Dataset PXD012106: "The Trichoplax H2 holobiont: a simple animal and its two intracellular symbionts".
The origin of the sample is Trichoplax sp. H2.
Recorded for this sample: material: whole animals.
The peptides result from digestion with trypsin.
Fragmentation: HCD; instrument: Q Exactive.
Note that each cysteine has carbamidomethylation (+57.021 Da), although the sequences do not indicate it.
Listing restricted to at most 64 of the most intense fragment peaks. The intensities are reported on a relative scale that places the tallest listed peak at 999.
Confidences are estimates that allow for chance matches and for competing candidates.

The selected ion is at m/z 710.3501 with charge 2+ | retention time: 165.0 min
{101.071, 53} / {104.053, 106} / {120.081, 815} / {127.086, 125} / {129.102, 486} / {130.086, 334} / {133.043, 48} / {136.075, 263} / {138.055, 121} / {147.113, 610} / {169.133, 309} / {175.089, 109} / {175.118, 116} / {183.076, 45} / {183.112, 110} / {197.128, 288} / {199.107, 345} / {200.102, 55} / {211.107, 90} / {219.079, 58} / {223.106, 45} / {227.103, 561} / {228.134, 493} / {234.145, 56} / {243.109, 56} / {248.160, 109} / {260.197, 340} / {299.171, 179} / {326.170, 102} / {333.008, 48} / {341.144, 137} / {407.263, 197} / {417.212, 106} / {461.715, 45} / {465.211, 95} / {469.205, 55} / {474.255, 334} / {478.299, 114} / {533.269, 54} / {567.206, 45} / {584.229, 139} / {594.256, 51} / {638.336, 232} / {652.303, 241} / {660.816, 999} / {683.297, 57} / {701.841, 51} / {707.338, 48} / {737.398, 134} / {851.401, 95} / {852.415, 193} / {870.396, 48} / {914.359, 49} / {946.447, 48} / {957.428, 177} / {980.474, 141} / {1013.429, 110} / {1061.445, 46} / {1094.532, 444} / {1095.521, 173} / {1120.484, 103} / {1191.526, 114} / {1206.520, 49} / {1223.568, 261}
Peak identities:
660.816 y11^2
120.081 immonium F
147.113 y1
227.103 int PE
129.102 y1-H2O
1094.532 y9
199.107 int PE-CO
260.197 y2
130.086 y1-NH3
169.133 a2
197.128 b2
1223.568 y10
652.303 y11-NH3^2
638.336 y5
407.263 y3
852.415 y7
980.474 y8
584.229 int PENQD
341.144 int PEN
737.398 y6
478.299 y4
1013.429 b9
326.170 b3
683.297 b6
243.109 int NQ
469.205 int PENQ
101.071 immonium Q
701.841 prec-NH3^2
133.043 immonium C(cam)
Leading candidate: VPENQDVCAFIK (secure, 99%)
Precursor mass error: -0.5 ppm
Bonds covered: 11 of 11
From protein: Dolichyl-diphosphooligosaccharide--protein glycosyltransferase subunit 2 (TRIADDRAFT_64329, B3SAA0)
Residues: 64-75
Order taken from the database: none
Another precursor seems to contribute: INAYSYLECSAK [z=2] - b2 228.134, b3 299.171, y4 465.211, y5 594.256, y6 707.338, y7 870.396, y8 957.428, y10 1191.526